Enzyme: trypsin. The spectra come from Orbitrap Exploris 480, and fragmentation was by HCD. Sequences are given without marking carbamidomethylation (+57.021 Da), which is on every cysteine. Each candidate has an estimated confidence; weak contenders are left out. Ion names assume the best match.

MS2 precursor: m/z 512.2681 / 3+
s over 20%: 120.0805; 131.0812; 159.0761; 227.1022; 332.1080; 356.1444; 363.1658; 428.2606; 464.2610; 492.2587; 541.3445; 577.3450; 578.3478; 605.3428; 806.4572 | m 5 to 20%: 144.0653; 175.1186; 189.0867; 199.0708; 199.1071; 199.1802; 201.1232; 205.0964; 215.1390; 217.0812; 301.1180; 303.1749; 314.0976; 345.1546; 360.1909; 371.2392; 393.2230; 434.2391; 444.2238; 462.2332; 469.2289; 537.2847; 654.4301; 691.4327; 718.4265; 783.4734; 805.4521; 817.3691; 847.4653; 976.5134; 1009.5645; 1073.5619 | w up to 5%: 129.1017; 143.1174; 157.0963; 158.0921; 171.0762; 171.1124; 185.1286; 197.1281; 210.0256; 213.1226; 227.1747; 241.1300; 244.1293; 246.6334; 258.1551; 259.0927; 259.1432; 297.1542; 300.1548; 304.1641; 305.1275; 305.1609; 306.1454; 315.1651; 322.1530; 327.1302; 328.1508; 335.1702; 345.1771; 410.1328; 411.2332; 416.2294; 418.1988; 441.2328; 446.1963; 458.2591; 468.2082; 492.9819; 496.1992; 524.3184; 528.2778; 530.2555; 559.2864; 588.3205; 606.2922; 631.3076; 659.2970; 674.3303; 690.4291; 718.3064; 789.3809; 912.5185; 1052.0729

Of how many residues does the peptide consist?
Its length is 14 residues.

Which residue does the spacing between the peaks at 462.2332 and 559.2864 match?
Peak-to-peak difference 97.0532; matches proline (P), residue mass 97.0528.

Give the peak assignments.
| m/z | ion |
|---|---|
| 175.12 | y_1 |
| 322.15 | y_2 |
| 492.26 | y_4 |
| 246.63 | y_4^2 |
| 605.34 | y_5 |
| 303.17 | y_5^2 |
| 718.43 | y_6 |
| 847.47 | y_7 |
| 976.51 | y_8 |
| 1073.56 | y_9 |
| 537.28 | y_9^2 |
| 159.08 | b_2 |
| 306.15 | b_3 |
| 363.17 | b_4 |
| 462.23 | b_5 |
| 559.29 | b_6 |
| 817.37 | b_8 |
| 158.09 | y_1-NH3 |
| 258.16 | y_2-CH4SO |
| 305.13 | y_2-NH3 |
| 371.24 | y_3-CH4SO |
| 428.26 | y_4-CH4SO |
| 541.34 | y_5-CH4SO |
| 588.32 | y_5-NH3 |
| 654.43 | y_6-CH4SO |
| 783.47 | y_7-CH4SO |
| 912.52 | y_8-CH4SO |
| 1009.56 | y_9-CH4SO |
| 528.28 | y_9-H2O^2 |
| 345.15 | b_4-H2O |
| 444.22 | b_5-H2O |
| 131.08 | a_2 |
| 335.17 | a_4 |
| 434.24 | a_5 |
| 789.38 | a_8 |
| 304.16 | internal FGV |
| 356.14 | internal PEE |
| 469.23 | internal PEEI |
| 120.08 | immonium F |

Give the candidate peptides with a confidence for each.
#1 SAFGVPEEIIGLM[Oxidation]R (99%)
Probable co-eluting peptide: DTDILAAFR, 2+, precursor 511.27. Ions: b_2 217.08, b_3 332.11, y_3 393.22, y_4 464.26, y_5 577.35, y_6 690.43, y_7 805.45